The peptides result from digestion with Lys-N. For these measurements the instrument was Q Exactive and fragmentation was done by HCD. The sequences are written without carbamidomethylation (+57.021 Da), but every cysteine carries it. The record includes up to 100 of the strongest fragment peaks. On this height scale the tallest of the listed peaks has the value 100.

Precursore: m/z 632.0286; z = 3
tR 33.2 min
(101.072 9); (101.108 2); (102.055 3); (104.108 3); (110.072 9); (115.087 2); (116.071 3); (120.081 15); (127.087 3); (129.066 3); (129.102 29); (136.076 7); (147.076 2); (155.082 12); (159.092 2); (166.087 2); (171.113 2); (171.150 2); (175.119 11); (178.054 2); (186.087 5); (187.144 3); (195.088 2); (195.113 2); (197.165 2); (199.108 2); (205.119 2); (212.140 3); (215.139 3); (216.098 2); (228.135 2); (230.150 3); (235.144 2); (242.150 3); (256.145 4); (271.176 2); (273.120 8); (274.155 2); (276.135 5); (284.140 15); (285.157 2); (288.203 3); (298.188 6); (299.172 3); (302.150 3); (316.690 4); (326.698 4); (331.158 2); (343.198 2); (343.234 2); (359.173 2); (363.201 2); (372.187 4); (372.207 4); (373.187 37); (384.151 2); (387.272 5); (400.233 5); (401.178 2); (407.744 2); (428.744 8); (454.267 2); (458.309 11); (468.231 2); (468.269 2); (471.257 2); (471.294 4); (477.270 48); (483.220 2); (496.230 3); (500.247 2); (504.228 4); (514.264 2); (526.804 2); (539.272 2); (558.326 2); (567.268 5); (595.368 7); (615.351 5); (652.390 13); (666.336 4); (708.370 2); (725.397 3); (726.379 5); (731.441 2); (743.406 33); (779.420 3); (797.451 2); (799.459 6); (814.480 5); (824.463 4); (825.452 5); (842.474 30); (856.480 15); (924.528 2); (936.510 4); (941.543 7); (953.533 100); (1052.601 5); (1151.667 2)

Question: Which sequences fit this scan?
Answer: KTLQSGQVVPGFGHAVLR
Assignment confidence: 99%
Not ruled out: none

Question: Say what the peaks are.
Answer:
- 101.072: imm(Q)
- 101.108: a1
- 110.072: imm(H)
- 120.081: imm(F)
- 127.087: int(PG-CO)
- 155.082: int(PG)
- 171.113: int(AV)
- 175.119: y1
- 186.087: int(GQ)
- 187.144: int(TL-CO)
- 195.088: int(GH)
- 212.140: b2-H2O
- 215.139: int(TL)
- 216.098: int(QS)
- 228.135: int(QV)
- 230.150: b2
- 242.150: int(LQ)
- 271.176: y2-NH3
- 273.120: int(QSG)
- 285.157: int(GQV)
- 288.203: y2
- 298.188: y5(2+)
- 299.172: b6-H2O(2+)
- 302.150: int(PGF)
- 326.698: y6(2+)
- 343.198: int(TLQ)
- 343.234: b3
- 359.173: int(PGFG)
- 363.201: b7-H2O(2+)
- 372.187: int(SGQV)
- 372.207: b7(2+)
- 387.272: y3
- 400.233: y7(2+)
- 401.178: int(QSGQ)
- 428.744: y8(2+)
- 454.267: b4-NH3
- 458.309: y4
- 471.294: b4
- 477.270: y9(2+)
- 496.230: int(PGFGH)
- 526.804: y10(2+)
- 558.326: b5
- 567.268: int(PGFGHA)
- 595.368: y5
- 615.351: b6
- 652.390: y6
- 725.397: b7-H2O
- 726.379: b7-NH3
- 743.406: b7
- 799.459: y7
- 814.480: a8
- 824.463: b8-H2O
- 825.452: b8-NH3
- 842.474: b8
- 856.480: y8
- 936.510: y9-NH3
- 941.543: b9
- 953.533: y9
- 1052.601: y10
- 1151.667: y11

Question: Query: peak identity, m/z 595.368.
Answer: Ion: y5. m/z: 595.368. Corresponds to the last 5 residues (HAVLR), charge 1+.

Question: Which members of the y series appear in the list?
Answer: y1, y2, y3, y4, y5, y6, y7, y8, y9, y10 and y11.

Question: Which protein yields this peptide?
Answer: Citrate synthase (BOX15_Mlig020621g3, A0A267GLV3), residues 338 to 355 (not unique: other genes encoding it, 5).

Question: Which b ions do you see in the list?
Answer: b2, b3, b4, b5, b6, b7, b8 and b9.